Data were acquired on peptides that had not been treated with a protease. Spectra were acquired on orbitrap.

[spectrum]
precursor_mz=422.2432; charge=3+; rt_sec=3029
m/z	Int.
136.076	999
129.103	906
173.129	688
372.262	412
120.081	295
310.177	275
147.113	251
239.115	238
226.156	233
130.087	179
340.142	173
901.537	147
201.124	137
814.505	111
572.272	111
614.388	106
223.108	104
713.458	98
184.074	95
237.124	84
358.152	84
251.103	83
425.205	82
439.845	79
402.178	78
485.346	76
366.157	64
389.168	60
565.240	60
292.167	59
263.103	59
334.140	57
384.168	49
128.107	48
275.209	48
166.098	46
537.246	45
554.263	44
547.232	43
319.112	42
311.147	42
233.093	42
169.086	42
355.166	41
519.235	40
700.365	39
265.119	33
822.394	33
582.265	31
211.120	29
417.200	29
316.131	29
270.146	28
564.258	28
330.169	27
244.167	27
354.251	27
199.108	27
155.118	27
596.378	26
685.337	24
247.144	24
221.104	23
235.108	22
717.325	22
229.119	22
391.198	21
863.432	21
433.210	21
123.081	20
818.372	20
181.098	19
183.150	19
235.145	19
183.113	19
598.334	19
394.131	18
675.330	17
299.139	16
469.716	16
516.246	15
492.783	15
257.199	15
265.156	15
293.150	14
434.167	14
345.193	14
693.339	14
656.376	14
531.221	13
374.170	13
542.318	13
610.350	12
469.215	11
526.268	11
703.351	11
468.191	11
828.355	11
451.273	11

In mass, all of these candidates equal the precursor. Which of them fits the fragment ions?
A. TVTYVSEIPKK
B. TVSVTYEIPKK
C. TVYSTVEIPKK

Option C. Matched b and y ions: 6 for A, 6 for B and 10 for C.

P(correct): 0.99
Assigned peaks:
y1-H2O+	129.103
y1-NH3+	130.087
immonium Y	136.076
y1+	147.113
a2+	173.129
b2-H2O+	183.113
b2+	201.124
internal YS-CO	223.108
internal PK	226.156
internal VE	229.119
internal YS-H2O	233.093
internal YS	251.103
y2-H2O+	257.199
y2+	275.209
internal TVE	330.169
y3-H2O+	354.251
y3+	372.262
internal STVE	417.200
b4-H2O+	433.210
y8++	451.273
y4+	485.346
y5-H2O+	596.378
y5+	614.388
y6+	713.458
y7+	814.505
y8+	901.537
Probable co-eluting peptide: HTYYKFDYK (3+), giving b2+ 239.115, y2+ 310.177, b3+ 402.178, y3+ 425.205, b4+ 565.240, y4+ 572.272, b5+ 693.339, y5+ 700.365, y6+ 863.432